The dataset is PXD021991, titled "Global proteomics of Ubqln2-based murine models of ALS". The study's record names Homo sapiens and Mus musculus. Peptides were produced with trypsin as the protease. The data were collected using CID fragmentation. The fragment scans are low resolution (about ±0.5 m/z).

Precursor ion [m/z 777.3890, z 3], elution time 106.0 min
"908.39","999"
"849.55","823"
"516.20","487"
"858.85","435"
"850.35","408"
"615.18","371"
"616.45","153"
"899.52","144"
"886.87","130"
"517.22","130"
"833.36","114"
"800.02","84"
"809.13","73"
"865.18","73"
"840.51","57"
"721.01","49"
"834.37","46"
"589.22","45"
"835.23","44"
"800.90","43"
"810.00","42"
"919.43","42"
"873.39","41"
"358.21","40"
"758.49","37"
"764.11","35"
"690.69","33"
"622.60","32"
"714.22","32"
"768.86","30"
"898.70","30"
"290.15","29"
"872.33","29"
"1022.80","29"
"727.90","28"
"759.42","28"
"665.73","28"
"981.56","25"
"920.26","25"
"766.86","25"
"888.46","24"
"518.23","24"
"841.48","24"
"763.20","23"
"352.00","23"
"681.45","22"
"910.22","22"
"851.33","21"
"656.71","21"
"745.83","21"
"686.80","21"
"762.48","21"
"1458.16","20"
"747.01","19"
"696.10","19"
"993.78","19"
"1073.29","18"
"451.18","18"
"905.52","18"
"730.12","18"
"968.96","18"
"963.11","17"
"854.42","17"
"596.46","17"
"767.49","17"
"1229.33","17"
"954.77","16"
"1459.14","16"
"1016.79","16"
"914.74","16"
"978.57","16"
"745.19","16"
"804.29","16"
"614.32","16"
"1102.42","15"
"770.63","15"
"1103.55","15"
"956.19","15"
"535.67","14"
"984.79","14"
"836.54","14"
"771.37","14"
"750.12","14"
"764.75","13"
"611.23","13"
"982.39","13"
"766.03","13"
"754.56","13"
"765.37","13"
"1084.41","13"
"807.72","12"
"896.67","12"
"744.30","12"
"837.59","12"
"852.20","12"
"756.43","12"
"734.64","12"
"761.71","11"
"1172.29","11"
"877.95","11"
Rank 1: (tmt)-QPSGAGLC(cam)DITEGTVVPEDR [90%]
Chemical formula: C94[13C]4H161N26[15N]O36S
Calculated monoisotopic mass: 2329.1423 Da
Mass error: +1.2 ppm
Cleavages seen: 8 of 19
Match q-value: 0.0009
Taxon: Mus musculus
Neutral mass: 2329.145 Da
Residues the ladder does not order: P2-L7, C8-E12, P17-E18, D19-R20
Fragment annotation: y2+ at 290.15, y4+ at 516.20, y5+ at 615.18, y6+ at 714.22, y8+ at 872.33, y13++ at 745.83, b1+ at 358.21, b7+ at 840.51, b13++ at 758.49, b14++ at 809.13, b15++ at 858.85, b16++ at 908.39, y17-NH3++ at 886.87, b12-H2O++ at 721.01, b14-H2O++ at 800.02, b15-H2O++ at 849.55, y4+ isotope at 517.22, b7+ isotope at 841.48